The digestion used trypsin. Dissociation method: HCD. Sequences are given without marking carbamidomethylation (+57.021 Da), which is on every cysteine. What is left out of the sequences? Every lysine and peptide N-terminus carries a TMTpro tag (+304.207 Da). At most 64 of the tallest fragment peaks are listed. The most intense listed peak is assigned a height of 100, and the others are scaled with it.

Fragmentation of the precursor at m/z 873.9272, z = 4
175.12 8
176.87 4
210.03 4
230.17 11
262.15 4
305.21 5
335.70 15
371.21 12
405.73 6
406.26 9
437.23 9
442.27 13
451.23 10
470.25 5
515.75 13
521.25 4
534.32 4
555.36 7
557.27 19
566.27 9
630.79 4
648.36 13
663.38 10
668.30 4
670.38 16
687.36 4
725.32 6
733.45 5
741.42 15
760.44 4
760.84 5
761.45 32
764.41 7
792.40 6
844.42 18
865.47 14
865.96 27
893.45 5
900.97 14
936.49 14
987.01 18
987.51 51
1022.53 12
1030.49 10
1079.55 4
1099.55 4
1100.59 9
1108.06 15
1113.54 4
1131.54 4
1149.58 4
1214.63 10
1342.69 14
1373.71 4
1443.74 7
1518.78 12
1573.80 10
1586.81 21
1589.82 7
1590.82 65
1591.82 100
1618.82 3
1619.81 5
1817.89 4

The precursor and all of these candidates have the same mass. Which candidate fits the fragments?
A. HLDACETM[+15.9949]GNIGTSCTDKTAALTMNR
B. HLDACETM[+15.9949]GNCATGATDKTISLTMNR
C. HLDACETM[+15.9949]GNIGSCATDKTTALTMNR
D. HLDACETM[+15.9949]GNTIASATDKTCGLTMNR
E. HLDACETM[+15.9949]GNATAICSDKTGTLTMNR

Choice E, HLDACETM[+15.9949]GNATAICSDKTGTLTMNR. The number of matched b and y ions is 18 for A, 18 for B, 18 for C, 18 for D and 27 for E.

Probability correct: 99%
Ions assigned:
175.12	y1
521.25	y4
792.40	y7
893.45	y8
663.38	y9++
764.41	y11++
844.42	y12++
900.97	y13++
936.49	y14++
987.01	y15++
1022.53	y16++
1079.55	y17++
1108.06	y18++
442.27	b1
555.36	b2
670.38	b3
335.70	b3++
741.42	b4
371.21	b4++
451.23	b5++
1030.49	b6
515.75	b6++
1131.54	b7
566.27	b7++
668.30	b9++
725.32	b10++
760.84	b11++
1099.55	y18-NH3++
1113.54	b7-H2O
557.27	b7-H2O++
630.79	b8-H2O++
305.21	cleaved tag